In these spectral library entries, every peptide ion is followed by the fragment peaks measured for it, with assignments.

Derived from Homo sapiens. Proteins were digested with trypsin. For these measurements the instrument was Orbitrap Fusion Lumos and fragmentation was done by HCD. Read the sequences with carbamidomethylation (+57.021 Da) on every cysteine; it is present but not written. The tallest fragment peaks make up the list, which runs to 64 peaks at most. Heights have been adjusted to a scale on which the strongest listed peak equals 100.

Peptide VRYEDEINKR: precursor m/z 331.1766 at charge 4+
110.071	17	?
112.087	15	imm(R-NH3)
115.087	10	?
119.049	6	?
129.103	16	?
130.050	5	?
130.086	4	?
136.076	100	imm(Y)
138.066	4	?
143.082	4	?
147.044	4	?
147.113	5	?
158.093	6	y1-NH3
175.119	43	y1
181.062	6	?
185.104	12	?
192.106	4	?
197.128	18	?
199.072	8	?
209.093	4	?
209.133	5	y3++
215.140	6	?
217.083	12	internal-ED-CO
226.120	6	?
239.150	65	b2-NH3
245.078	10	internal-ED
256.177	30	b2
265.121	7	?
265.675	6	y4++
272.173	4	?
286.187	5	y2-NH3
292.177	6	internal-RY-CO
303.214	22	y2
312.675	4	?
313.198	4	?
320.173	14	internal-RY
321.192	26	y5-H2O++
383.204	4	?
387.712	9	y6++
391.247	7	a3
400.230	18	y3-NH3
402.211	4	b3-NH3
402.543	7	?
408.214	7	y9+++
417.257	78	y3
419.245	6	b3
421.221	11	?
426.259	4	?
428.230	5	?
443.229	12	y7-H2O++
449.216	12	internal-RYE
492.260	5	?
513.316	6	y4-NH3
530.342	34	y4
546.228	13	?
547.222	6	?
564.241	41	internal-RYED
659.386	8	y5
663.312	7	b5
665.291	7	?
675.277	8	?
676.269	4	?
693.286	25	?
774.409	9	y6
Assignment confidence: high, 99%